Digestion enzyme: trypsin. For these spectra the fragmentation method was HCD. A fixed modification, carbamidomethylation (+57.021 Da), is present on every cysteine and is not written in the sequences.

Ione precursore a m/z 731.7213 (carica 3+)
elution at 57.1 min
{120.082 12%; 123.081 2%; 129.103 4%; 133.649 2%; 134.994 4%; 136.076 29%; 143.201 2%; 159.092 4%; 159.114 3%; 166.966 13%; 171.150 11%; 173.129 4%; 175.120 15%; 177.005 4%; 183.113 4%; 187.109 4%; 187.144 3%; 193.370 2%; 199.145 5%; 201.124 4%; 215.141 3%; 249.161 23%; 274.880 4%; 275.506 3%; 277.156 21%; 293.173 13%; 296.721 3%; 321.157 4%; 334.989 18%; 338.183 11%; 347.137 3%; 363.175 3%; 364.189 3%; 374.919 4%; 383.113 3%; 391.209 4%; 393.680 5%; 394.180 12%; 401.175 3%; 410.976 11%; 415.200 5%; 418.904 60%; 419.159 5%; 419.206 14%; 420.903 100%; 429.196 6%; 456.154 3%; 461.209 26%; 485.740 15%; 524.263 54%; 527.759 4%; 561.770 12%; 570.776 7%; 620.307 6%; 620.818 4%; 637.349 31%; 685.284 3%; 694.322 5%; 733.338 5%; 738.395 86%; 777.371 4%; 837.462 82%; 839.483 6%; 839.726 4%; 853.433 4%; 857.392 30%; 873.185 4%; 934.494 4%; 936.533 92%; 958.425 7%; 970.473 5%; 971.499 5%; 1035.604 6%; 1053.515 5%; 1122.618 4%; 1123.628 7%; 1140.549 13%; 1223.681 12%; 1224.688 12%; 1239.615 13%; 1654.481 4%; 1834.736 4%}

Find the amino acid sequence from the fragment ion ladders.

From precursor m/z 731.7213 and charge 3+, the neutral mass comes to 2192.142 Da.

y ladder, read from the C-terminal end, beginning with water plus a proton (19.018):
y1 175.120: +156.102 = R
y2 338.183: +163.063 = Y
y3 524.263: +186.080 = W
y4 637.349: +113.086 = L/I
y5 738.395: +101.046 = T
y6 837.462: +99.067 = V
y7 936.533: +99.071 = V
y8 1035.604: +99.071 = V
y9 1122.618: +87.014 = S
y10 1223.681: +101.063 = T
What is left from the last y ion to MH+: 969.47 = a gap, not read here

b ladder, read from the N-terminal end, beginning with a proton (1.007):
b2 277.156: +276.149 = a gap that may be L/I + Y (this step gives no order)
b3 364.189: +87.033 = S
b(n) 857.392: +493.203 = a gap, not read here
b(n) 970.473: +113.081 = L/I

Sequence with mass gaps: <gap 276.149>S<gap 493.203>LTSVVVTLWYR. Mass does not tell L from I, so L stands for either.

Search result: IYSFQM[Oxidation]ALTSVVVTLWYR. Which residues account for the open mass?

IY weighs 276.147, for the gap of 276.149.
FQM[Oxidation]A weighs 493.200, for the gap of 493.203.
Its calculated mass is 2192.134 Da, and the precursor gives 2192.142.

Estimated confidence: 99%
Assignments:
- y1, 175.120
- y2, 338.183
- y3, 524.263
- y4, 637.349
- y5, 738.395
- y6, 837.462
- y7, 936.533
- y8, 1035.604
- y9, 1122.618
- y10, 1223.681
- b2, 277.156
- b3, 364.189
- b7, 857.392
- b8, 970.473
- y2-NH3, 321.157
- b9-H2O, 1053.515
- b10-H2O, 1140.549
- b11-H2O, 1239.615
- a2, 249.161
- internal-SV-CO, 159.114
- internal-VV-CO, 171.150
- internal-VT-CO, 173.129
- internal-VT-H2O, 183.113
- internal-SV, 187.109
- internal-LT-CO, 187.144
- internal-VV, 199.145
- internal-VT, 201.124
- internal-LT, 215.141
- internal-QM[Oxidation]A, 347.137
- Imm-F, 120.082
- Imm-Y, 136.076
- Imm-W, 159.092
- y10 M+1, 1224.688